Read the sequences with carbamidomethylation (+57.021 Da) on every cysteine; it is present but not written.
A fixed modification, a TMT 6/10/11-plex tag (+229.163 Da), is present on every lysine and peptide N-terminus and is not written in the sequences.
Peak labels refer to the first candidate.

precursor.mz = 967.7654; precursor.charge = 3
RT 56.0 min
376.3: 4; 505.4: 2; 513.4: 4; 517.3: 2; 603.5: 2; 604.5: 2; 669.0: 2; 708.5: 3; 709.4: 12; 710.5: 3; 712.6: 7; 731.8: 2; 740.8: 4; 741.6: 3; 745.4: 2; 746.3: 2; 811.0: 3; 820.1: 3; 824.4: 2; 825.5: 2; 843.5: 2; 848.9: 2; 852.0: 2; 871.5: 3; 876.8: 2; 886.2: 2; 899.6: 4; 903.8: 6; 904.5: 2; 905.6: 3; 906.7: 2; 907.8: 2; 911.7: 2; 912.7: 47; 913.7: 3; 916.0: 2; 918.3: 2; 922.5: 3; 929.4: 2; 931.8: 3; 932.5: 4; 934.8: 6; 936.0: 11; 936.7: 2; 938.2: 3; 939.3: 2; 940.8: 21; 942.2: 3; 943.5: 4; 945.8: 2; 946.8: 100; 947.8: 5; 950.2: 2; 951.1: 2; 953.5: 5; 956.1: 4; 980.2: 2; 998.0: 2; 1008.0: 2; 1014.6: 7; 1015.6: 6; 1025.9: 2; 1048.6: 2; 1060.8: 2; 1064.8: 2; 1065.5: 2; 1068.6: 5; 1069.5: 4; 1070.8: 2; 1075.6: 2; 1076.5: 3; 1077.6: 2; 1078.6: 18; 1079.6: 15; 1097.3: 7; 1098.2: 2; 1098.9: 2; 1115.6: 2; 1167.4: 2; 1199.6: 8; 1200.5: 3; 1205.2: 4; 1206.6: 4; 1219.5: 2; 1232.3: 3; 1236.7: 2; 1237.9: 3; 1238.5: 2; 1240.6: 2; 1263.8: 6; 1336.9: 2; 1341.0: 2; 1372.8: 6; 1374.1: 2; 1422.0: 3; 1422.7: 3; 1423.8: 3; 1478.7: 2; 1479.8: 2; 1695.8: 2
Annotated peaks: 376.3 -> y1, 505.4 -> y2, 709.4 -> y4, 824.4 -> y5, 953.5 -> y6, 1068.6 -> y7, 1199.6 -> y8, 1423.8 -> y10, 712.6 -> y10(2+), 912.7 -> y14(2+), 1078.6 -> b7, 1478.7 -> b11, 852.0 -> b13(2+), 710.5 -> y4 13C, 1069.5 -> y7 13C, 1079.6 -> b7 13C, 1200.5 -> y8 13C, 1479.8 -> b11 13C
Best hit: M(ox)DTIQEDPSTDSHMDEDGFEK
Match probability: 99%
Error: +0.3 ppm; Backbone bonds with an ion: 9 of 20; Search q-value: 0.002; Source protein: Disintegrin and metalloproteinase domain-containing protein 17 (ADAM17, P78536); Residues: 759-779; Order not fixed by the main ion series: M1-D7, P8-D11, S12-H13, G18-F19

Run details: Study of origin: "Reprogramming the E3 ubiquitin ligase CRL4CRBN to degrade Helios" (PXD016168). Species of origin: Homo sapiens. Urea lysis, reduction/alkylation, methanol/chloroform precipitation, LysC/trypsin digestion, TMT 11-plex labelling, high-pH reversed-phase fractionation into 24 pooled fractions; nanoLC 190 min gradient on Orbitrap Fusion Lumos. Experimental condition: run type: fraction series; strain: Jurkat; material: cells; health: T-cell acute lymphoblastic leukemia cell line; time: 4 hours; tmt channels: vehicle (DMSO) x3, ALV1 1 µM, ALV2 1 µM; fraction: 11. Cleavage enzyme: trypsin. Measured on Orbitrap Fusion Lumos (CID). The fragment scans are low resolution (about ±0.5 m/z).